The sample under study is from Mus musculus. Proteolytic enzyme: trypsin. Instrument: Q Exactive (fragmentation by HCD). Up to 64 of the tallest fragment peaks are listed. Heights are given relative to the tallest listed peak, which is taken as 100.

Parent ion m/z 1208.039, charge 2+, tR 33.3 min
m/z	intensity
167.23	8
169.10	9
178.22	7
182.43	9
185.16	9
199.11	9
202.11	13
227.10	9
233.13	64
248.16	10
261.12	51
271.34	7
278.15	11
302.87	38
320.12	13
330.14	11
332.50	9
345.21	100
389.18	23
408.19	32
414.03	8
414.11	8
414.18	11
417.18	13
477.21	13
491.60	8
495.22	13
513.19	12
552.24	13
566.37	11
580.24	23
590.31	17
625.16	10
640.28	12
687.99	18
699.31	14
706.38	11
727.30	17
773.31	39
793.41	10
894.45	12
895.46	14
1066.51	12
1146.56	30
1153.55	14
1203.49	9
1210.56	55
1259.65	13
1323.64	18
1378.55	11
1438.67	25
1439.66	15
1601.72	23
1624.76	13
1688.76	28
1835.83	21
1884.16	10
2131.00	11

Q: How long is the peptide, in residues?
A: Length: 22 residues.

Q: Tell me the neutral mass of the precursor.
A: First m/z − 1.00728, then × 2: 2414.063 Da.

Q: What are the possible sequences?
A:
* N[+0.9840]GFPYFSYDLGSGDTSTM[+15.9949]IPTK, fairly high

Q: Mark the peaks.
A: 345.21 (y3+), 1210.56 (y12+), 773.31 (int(PYFSYD)), 408.19 (int(FPY)), 1146.56 (y12-CH4SO+), 1688.76 (y16+), 1438.67 (y14+), 389.18 (a4+), 1601.72 (y15+), 580.24 (b5+), 1835.83 (y17+), 1323.64 (y13+), 727.30 (b6+), 1153.55 (y11+), 699.31 (a6+), 1259.65 (y13-CH4SO+), 1624.76 (y16-CH4SO+), 495.22 (int(PYFS)), 320.12 (b3+), 417.18 (b4+), 552.24 (a5+), 513.19 (int(FSYD)), 894.45 (y8+), 1066.51 (y10+), 706.38 (y6+), 248.16 (y2+), 793.41 (y7+)

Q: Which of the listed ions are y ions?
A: y2, y3, y6, y7, y8, y10, y11, y12, y13, y14, y15, y16 and y17.